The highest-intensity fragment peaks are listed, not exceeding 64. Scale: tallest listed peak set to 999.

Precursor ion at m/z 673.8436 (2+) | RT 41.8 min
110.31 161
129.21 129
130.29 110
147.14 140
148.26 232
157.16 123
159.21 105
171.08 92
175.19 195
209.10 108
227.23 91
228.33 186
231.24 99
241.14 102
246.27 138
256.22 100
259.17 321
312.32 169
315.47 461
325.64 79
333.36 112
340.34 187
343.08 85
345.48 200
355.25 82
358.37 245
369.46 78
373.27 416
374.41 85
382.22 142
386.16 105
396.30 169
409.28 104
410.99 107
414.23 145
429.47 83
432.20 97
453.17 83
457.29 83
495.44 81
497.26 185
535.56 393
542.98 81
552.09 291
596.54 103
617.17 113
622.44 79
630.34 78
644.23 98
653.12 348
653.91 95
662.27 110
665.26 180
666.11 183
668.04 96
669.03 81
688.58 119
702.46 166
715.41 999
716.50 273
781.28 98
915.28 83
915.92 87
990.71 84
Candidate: SSASVSLPSGTPEK
Confidence: very high
Formula: C56H95N15O23 | Monoisotopic mass: 1345.6725 Da | Precursor mass error: +0.1 ppm | Bond coverage: 6 of 13 | Protein: Uncharacterized protein (Q99PL9)
Marked peaks: 129.21 y(1)-H2O, 147.14 y(1) or a(2), 157.16 b(2)-H2O, 175.19 b(2), 246.27 b(3), 259.17 y(2)-NH3, 355.25 y(3)-H2O, 358.37 y(7)++, 373.27 y(3), 374.41 y(3) iso1, 414.23 b(5)-H2O, 432.20 b(5), 457.29 y(4)-NH3, 630.34 y(13)++, 715.41 y(7), 716.50 y(7) iso1

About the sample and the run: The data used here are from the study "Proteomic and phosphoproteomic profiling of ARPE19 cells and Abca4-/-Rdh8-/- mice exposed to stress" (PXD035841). The study covers Homo sapiens and Mus musculus. Sample conditions: genotype: Abca4-/-Rdh8-/- double knockout; material: retina. The peptides come from proteins digested with trypsin. Measured on Orbitrap Fusion Lumos (HCD). The fragment scans are low resolution (about ±0.5 m/z).